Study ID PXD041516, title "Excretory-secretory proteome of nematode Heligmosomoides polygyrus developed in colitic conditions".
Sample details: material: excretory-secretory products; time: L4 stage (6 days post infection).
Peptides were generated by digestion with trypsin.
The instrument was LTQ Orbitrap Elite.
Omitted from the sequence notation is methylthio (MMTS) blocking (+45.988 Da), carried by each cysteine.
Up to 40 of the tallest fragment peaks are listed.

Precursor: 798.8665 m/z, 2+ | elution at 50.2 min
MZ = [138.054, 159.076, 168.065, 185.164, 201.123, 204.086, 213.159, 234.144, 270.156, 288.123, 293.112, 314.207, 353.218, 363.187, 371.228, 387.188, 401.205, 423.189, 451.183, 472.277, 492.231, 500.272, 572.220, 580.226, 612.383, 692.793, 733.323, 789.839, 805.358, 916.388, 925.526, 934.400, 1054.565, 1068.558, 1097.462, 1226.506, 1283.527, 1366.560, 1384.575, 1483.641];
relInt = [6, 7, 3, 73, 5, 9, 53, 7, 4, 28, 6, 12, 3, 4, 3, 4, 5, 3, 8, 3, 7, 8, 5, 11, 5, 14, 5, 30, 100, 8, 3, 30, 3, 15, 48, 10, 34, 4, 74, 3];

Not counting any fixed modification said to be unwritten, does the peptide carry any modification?
No.

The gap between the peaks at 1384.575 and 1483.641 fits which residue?
They sit 99.066 apart, and that matches valine (V) (residue mass 99.068).

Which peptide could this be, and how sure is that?
1. IVTGEYEPTDEESK: 99%

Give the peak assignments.
159.076: internal TG, 185.164: a2, 201.123: internal VT, 213.159: b2, 234.144: y2, 293.112: internal EY, 314.207: b3, 353.218: b4-H2O, 363.187: y3, 371.228: b4, 387.188: internal VTGE, 451.183: internal TGEY, 472.277: a5, 492.231: y4, 500.272: b5, 572.220: internal PTDEE, 692.793: y12(2+), 733.323: y13-H2O(2+), 805.358: y7, 916.388: y8-H2O, 934.400: y8, 1097.462: y9, 1226.506: y10, 1283.527: y11, 1366.560: y12-H2O, 1384.575: y12, 1483.641: y13

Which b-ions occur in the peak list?
b2, b3, b4 and b5.